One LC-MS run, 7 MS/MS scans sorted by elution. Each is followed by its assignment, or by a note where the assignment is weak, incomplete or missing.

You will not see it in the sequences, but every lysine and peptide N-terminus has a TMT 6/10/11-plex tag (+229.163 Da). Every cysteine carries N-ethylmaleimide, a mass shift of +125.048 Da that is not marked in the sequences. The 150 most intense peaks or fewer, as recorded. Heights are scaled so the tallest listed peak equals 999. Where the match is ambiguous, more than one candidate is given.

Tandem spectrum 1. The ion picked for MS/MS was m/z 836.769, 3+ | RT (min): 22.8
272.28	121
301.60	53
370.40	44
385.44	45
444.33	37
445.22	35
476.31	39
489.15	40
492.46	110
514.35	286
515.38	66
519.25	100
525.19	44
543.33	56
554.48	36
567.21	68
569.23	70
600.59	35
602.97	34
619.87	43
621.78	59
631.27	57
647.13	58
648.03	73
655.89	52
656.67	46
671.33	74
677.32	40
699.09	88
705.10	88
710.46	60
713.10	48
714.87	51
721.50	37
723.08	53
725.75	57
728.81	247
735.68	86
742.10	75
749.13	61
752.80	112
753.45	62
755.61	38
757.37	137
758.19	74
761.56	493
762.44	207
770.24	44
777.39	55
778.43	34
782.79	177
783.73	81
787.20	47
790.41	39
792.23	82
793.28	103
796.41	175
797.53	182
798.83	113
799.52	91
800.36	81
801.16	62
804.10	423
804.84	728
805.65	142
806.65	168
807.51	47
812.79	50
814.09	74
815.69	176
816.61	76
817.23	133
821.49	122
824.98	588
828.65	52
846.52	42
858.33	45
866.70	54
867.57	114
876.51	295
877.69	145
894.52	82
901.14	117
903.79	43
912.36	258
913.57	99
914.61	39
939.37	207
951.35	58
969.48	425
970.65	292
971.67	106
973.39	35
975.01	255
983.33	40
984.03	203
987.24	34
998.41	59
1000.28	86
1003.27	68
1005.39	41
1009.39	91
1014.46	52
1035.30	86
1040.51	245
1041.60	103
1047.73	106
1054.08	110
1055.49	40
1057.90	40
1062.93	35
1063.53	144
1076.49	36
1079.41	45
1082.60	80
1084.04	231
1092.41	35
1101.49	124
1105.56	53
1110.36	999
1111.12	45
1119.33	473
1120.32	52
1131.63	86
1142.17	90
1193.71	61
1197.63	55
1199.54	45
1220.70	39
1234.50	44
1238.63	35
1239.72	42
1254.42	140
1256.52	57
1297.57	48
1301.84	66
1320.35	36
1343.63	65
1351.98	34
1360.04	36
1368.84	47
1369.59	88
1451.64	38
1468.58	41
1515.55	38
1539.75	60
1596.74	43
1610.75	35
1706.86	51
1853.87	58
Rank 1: AAAAPGSGNGVGGGGGTAGPGSGAGTLPR, probability 99%
Matched intensity: 29%
Cleavages seen: 11 of 28
Observed mass: 2507.285 Da
Labelled peaks: y2 or y5²⁺ = 272.28, b10²⁺ = 492.46, b4 = 514.35, b4+i = 515.38, y5 = 543.33, y7 = 671.33, b18-H2O²⁺ = 761.56, y20²⁺ = 792.23, b19²⁺ = 798.83, y10-H2O = 894.52, y10 = 912.36, y11 = 969.48, y11+i = 970.65, y12 = 1040.51, y12+i = 1041.60, b11 = 1082.60, b27-H2O²⁺ = 1110.36, b27²⁺ = 1119.33, y17 = 1369.59, b17 = 1468.58, b18 = 1539.75, b19 = 1596.74

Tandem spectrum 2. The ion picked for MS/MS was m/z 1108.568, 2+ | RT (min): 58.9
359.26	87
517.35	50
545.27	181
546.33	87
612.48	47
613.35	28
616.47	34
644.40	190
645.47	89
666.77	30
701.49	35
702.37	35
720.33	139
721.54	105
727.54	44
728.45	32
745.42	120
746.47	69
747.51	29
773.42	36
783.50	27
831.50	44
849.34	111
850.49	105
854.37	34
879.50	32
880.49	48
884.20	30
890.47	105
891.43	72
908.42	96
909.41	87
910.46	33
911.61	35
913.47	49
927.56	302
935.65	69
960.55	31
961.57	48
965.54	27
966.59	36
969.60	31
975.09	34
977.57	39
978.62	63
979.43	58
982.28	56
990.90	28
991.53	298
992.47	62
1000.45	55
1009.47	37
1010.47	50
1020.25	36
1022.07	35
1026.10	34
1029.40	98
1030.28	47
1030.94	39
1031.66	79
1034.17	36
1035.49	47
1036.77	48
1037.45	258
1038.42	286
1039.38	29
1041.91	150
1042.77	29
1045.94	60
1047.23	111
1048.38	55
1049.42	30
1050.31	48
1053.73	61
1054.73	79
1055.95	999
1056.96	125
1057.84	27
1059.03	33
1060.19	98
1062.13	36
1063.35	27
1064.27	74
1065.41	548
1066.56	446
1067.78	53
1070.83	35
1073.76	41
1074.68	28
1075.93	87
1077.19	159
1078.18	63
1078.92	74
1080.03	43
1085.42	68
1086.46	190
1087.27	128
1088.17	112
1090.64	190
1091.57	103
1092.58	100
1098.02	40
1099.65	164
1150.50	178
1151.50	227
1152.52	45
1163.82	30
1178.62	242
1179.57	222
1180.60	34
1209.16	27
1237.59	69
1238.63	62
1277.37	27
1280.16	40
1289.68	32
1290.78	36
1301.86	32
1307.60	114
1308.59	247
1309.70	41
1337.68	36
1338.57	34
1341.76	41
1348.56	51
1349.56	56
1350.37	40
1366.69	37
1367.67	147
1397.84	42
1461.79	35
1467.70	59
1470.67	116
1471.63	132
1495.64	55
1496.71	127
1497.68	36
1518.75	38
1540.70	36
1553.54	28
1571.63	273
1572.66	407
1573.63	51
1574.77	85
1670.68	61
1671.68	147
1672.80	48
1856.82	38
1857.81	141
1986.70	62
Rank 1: EWVTYEISEEKQES isolated at M+1, probability 80%; EWVTYEISEEKQ[+0.9840]ES, probability 15%
Deamidation and a 13C precursor both add about 1 Da.
Organism: Mus musculus
Observed mass: 2215.121 Da (M+1 peak)
Labelled peaks (best match): b1 = 359.26, b2 = 545.27, b2+i = 546.33, b3 = 644.40, b3+i = 645.47, y4-H2O = 702.37, y4 = 720.33, b4 = 745.42, b4+i = 746.47, y5 = 849.34, a5 = 880.49, b5-H2O = 890.47, b5 = 908.42, a6 = 1009.47, b6 = 1037.45, b13²⁺ = 1055.95, y7 = 1065.41, y7+i = 1066.56, b7 = 1150.50, y8 = 1178.62, y8+i = 1179.57, b8 = 1237.59, b8+i = 1238.63, y9 = 1307.60, b9-H2O = 1348.56, b9 = 1366.69, a10 = 1467.70, y10 = 1470.67, y10+i = 1471.63, b10 = 1495.64, y11 = 1571.63, y12 = 1670.68, y13 = 1856.82

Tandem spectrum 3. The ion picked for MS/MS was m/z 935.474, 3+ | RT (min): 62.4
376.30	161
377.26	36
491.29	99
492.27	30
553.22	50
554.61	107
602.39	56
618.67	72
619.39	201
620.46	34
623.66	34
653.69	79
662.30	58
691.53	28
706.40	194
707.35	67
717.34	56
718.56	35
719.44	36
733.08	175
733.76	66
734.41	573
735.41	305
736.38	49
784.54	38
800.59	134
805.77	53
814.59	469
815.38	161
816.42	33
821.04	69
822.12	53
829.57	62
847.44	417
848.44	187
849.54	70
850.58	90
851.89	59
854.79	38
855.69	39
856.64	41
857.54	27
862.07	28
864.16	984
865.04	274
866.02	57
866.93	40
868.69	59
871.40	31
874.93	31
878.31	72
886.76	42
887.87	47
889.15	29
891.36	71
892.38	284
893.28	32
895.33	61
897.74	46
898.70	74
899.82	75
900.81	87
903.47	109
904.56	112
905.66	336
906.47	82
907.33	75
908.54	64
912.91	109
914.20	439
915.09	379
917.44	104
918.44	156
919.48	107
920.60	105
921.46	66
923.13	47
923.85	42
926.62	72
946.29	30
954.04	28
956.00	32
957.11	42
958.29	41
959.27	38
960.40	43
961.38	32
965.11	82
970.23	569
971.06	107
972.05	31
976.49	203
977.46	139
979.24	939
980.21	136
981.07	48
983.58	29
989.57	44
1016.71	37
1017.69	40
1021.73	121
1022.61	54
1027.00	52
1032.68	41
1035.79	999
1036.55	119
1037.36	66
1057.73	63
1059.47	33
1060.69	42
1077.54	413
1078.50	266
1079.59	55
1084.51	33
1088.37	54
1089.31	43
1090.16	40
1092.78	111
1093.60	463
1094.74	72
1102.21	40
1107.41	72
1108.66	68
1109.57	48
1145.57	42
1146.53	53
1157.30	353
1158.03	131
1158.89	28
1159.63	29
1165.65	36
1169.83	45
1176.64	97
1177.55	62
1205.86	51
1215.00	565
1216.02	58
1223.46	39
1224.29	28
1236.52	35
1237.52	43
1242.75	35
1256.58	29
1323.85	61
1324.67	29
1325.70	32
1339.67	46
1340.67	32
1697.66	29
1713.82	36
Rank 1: VHSPSGALEECYVTEIDQDK isolated at M+1, probability 99%
Matched intensity: 54%
Cleavages seen: 12 of 19
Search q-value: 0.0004
Organism: Mus musculus
Observed mass: 2803.400 Da (M+1 peak)
Labelled peaks: y1 = 376.30, y1+i = 377.26, y2 = 491.29, y2+i = 492.27, b3 = 553.22, b9²⁺ = 554.61, y3 = 619.39, y3+i = 620.46, y4-NH3 = 717.34, b11²⁺ = 733.08, y4 = 734.41, y4+i = 735.41, b12²⁺ = 814.59, y5 = 847.44, y5+i = 848.44, b13²⁺ = 864.16, y12-H2O²⁺ = 904.56, b14-H2O²⁺ = 905.66, b14²⁺ = 914.20, y13²⁺ = 970.23, y6 = 976.49, y6+i = 977.46, b15²⁺ = 979.24, b16²⁺ = 1035.79, y7 = 1077.54, y7+i = 1078.50, b18²⁺ = 1157.30, y8-NH3 = 1159.63, y8 = 1176.64, y8+i = 1177.55, b19²⁺ = 1215.00, y9 = 1339.67, y9+i = 1340.67

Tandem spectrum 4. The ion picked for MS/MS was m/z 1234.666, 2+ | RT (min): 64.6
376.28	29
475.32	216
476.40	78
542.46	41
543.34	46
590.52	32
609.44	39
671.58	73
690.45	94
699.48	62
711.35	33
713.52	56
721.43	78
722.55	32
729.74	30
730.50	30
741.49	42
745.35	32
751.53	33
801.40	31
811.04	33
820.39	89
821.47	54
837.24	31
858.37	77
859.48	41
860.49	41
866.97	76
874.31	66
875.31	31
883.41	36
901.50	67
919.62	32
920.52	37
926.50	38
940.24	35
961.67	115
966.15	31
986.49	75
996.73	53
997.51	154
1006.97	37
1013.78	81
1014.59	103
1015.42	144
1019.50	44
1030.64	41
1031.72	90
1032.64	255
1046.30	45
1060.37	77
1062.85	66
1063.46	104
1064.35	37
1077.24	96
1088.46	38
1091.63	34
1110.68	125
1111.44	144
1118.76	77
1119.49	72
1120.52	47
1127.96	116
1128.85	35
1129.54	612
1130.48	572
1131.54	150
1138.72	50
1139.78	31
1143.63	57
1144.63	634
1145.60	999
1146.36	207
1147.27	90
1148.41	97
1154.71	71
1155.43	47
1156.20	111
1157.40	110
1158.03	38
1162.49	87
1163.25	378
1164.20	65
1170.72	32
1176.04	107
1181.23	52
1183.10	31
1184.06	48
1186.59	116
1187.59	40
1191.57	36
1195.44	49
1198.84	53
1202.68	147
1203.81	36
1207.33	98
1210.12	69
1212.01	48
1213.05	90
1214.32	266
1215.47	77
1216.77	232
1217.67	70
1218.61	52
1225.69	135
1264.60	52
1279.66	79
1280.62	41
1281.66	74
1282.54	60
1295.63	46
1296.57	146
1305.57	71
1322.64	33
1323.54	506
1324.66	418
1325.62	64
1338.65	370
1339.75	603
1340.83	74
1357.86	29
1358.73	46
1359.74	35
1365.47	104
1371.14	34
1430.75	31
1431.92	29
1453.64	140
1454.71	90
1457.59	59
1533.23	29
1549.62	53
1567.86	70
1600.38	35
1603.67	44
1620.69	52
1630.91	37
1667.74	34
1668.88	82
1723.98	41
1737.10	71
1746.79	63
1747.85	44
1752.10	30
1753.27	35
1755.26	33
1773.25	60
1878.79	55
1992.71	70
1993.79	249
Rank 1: LCQTTIDGHPQVVMDVK isolated at M+1, probability 75%; LCQTTIDGHPQ[+0.9840]VVMDVK, probability 20%
Deamidation and a 13C precursor both add about 1 Da.
Organism: Mus musculus
Observed mass: 2467.317 Da (M+1 peak)
Labelled peaks (best match): y1 = 376.28, y2 = 475.32, y2+i = 476.40, a2 = 543.34, b3 = 699.48, y4 = 721.43, y4+i = 722.55, y5 = 820.39, y5+i = 821.47, b5-H2O = 883.41, y6 = 919.62, a6 = 986.49, b6-NH3 = 997.51, b6 = 1014.59, y7-NH3 = 1030.64, y16²⁺ = 1063.46, b7-H2O = 1111.44, b7 = 1129.54, y8 = 1144.63, b8 = 1186.59, b8+i = 1187.59, y9 = 1281.66, y9+i = 1282.54, a9 = 1295.63, b9-H2O = 1305.57, b9 = 1323.54, b9+i = 1324.66, y10 = 1338.65, y11 = 1453.64, y11+i = 1454.71, b13 = 1746.79, b13+i = 1747.85

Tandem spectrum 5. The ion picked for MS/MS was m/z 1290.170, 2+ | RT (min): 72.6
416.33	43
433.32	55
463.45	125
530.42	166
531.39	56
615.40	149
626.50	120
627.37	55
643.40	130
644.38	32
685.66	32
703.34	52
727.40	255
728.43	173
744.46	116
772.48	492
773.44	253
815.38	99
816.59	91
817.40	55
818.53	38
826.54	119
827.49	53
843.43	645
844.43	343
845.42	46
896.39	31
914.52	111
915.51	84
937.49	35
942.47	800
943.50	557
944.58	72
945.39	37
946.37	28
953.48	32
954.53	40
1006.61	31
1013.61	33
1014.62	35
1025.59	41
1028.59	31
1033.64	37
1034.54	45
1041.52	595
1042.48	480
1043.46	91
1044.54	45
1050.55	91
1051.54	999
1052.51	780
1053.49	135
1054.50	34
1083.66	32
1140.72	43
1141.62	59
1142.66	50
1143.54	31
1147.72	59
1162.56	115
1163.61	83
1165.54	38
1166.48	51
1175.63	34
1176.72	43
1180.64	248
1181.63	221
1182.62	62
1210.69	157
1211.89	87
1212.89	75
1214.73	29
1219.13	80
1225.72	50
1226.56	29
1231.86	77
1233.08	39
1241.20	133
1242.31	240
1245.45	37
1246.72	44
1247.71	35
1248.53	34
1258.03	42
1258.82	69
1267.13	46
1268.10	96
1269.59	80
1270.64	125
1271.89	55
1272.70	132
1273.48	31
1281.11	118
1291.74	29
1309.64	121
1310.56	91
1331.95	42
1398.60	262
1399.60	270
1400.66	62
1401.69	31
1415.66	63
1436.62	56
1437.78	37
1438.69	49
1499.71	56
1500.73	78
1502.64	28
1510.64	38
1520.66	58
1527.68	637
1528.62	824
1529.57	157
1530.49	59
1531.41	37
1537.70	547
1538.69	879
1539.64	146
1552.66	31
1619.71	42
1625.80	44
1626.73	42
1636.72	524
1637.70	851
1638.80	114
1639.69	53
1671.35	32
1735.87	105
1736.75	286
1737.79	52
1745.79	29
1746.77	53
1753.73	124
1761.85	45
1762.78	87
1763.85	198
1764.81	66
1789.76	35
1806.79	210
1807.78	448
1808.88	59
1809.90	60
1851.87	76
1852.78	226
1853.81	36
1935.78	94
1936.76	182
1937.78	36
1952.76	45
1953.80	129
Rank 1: GENLEAVVCEEPQVTYSK isolated at M+1, probability 98%
Matched intensity: 52%
Cleavages seen: 13 of 17
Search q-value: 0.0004
Organism: Mus musculus
Observed mass: 2578.325 Da (M+1 peak)
Labelled peaks: b2 = 416.33, b3 = 530.42, b3+i = 531.39, a4 = 615.40, b4 = 643.40, b4+i = 644.38, y4 = 727.40, a5 = 744.46, b5 = 772.48, b5+i = 773.44, a6 = 815.38, y5 = 826.54, y5+i = 827.49, b6 = 843.43, b6+i = 844.43, a7 = 914.52, y6-NH3 = 937.49, b7 = 942.47, b7+i = 943.50, y6 = 954.53, a8 = 1013.61, y7-H2O = 1033.64, y7-NH3 = 1034.54, b8 = 1041.52, b8+i = 1042.48, y7 = 1051.54, y7+i = 1052.51, y8-H2O = 1162.56, y8 = 1180.64, y8+i = 1181.63, b9 = 1269.59, y9 = 1309.64, y9+i = 1310.56, b10 = 1398.60, b10+i = 1399.60, a11 = 1499.71, b11-NH3 = 1510.64, y10-NH3 = 1520.66, b11 = 1527.68, y10 = 1537.70, y11-NH3 = 1619.71, y11 = 1636.72, y12 = 1735.87, y13 = 1806.79, b14 = 1851.87

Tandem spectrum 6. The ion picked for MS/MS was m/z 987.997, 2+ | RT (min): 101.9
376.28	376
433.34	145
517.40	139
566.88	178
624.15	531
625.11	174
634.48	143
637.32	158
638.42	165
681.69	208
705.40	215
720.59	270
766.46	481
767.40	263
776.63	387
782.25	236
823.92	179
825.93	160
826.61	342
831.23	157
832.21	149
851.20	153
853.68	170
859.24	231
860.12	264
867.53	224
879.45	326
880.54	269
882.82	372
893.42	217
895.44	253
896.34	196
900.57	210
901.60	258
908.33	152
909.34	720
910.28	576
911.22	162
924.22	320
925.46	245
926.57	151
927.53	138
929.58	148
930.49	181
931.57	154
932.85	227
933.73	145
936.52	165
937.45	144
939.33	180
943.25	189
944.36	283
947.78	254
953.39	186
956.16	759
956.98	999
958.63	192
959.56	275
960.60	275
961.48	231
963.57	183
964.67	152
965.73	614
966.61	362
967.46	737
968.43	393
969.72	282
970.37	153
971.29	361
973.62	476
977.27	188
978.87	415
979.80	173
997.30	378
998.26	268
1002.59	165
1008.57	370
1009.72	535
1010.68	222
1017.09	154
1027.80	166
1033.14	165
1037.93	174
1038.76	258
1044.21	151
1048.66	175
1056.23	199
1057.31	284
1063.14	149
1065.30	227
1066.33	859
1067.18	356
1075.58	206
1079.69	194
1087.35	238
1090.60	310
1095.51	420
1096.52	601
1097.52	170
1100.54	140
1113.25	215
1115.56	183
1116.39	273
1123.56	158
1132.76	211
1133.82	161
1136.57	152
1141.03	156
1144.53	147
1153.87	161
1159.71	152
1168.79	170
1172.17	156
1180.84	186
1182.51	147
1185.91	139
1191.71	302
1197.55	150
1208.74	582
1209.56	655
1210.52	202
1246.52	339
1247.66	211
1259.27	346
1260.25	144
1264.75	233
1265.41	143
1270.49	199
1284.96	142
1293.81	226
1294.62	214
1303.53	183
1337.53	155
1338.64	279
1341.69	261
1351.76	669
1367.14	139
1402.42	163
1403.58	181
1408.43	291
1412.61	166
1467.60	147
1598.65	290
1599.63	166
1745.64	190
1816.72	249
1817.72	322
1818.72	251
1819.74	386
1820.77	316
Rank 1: FMEELGECTFGK isolated at M+1, probability 65%
Observed mass: 1973.979 Da (M+1 peak)
Labelled peaks: y1 = 376.28, y2 = 433.34, b3 = 637.32, b4 = 766.46, b4+i = 767.40, b5 = 879.45, y5 = 909.34, b6 = 936.52, precursor-H2O²⁺ = 978.87, y7 = 1095.51, y8 = 1208.74, y9 = 1337.53, b11 = 1598.65, b11+i = 1599.63

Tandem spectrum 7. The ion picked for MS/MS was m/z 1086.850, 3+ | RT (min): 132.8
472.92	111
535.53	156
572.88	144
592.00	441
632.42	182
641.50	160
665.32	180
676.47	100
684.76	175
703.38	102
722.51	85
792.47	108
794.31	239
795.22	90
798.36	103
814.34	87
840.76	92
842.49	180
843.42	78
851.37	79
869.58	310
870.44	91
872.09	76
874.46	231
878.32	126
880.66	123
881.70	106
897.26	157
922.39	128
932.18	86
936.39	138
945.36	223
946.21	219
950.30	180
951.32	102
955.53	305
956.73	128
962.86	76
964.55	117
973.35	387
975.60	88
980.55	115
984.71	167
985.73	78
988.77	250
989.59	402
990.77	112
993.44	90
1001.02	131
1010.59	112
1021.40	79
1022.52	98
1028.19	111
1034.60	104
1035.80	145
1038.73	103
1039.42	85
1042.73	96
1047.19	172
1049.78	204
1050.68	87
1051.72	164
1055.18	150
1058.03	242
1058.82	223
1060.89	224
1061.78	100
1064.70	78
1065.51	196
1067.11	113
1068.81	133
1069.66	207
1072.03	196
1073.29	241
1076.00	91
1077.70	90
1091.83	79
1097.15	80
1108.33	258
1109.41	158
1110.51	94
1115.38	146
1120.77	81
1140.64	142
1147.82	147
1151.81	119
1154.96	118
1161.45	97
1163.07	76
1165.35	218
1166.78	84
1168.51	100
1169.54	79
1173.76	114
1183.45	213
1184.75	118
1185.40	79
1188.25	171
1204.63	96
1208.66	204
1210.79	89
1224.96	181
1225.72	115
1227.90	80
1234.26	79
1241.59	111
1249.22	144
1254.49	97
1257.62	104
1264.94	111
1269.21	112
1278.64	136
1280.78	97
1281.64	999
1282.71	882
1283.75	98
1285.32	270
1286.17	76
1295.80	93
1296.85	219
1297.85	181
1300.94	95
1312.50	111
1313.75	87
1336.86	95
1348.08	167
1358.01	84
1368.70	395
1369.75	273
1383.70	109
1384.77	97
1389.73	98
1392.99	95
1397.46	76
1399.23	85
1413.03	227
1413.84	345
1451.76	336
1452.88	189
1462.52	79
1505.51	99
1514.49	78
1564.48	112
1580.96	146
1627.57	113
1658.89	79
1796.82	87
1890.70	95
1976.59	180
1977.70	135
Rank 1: ASEDPLLNLVSPLDCEVDAQEGDNM[+15.9949]GR isolated at M+1, probability 99%
Matched intensity: 26%
Cleavages seen: 15 of 26
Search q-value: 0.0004
Organism: Mus musculus
Observed mass: 3257.528 Da (M+1 peak)
Labelled peaks: b9²⁺ = 592.00, y6 = 665.32, y7 = 794.31, y7+i = 795.22, y14²⁺ = 840.76, b6 = 842.49, b6+i = 843.42, y15²⁺ = 897.26, y8 = 922.39, y16²⁺ = 945.36, b7 = 955.53, y17²⁺ = 988.77, y9 = 993.44, y10 = 1108.33, y10+i = 1109.41, b19²⁺ = 1168.51, y21²⁺ = 1208.66, y22²⁺ = 1264.94, b10 = 1281.64, b10+i = 1282.71, y23²⁺ = 1313.75, b11 = 1368.70, b11+i = 1369.75, y13 = 1564.48

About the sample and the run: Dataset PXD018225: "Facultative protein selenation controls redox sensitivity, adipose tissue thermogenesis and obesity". Derived from Mus musculus. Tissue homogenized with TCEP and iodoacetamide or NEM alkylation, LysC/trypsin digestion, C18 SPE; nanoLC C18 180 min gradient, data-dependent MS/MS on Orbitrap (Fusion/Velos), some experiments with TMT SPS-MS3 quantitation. Proteins were subjected to digestion with trypsin. Mass spectrometer LTQ Orbitrap Velos, fragmentation CID. MS2 resolution: low (0.5 m/z tolerance).